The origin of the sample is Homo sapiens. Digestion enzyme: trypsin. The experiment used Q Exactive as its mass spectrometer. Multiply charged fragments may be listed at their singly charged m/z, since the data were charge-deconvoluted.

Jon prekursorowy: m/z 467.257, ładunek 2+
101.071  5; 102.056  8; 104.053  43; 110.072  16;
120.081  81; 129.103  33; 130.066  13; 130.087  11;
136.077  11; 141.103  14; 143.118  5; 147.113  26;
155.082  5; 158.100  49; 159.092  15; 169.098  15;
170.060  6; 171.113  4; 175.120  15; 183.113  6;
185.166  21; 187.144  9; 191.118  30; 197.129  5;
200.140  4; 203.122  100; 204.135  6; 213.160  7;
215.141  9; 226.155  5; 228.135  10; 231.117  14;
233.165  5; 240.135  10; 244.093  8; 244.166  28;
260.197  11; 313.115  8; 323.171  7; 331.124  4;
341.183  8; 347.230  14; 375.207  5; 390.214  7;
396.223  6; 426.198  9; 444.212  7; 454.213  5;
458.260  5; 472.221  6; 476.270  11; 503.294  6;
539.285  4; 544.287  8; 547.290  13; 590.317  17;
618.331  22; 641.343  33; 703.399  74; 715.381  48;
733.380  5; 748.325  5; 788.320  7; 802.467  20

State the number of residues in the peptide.
Residue count: 8.

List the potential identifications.
MVLNESLK, confident

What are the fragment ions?
y1 = 147.11, y2 = 260.20, y3 = 347.23, y4 = 476.27, y5 = 590.32, y6 = 703.40, y7 = 802.47, b2 = 231.12, y1-H2O = 129.10, y1-NH3 = 130.09, y4-H2O = 458.26, a2 = 203.12, internal-NES-H2O = 313.12, internal-NES = 331.12, internal-LNES = 444.21, imm. E = 102.06, imm. M = 104.05

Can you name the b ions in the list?
b2.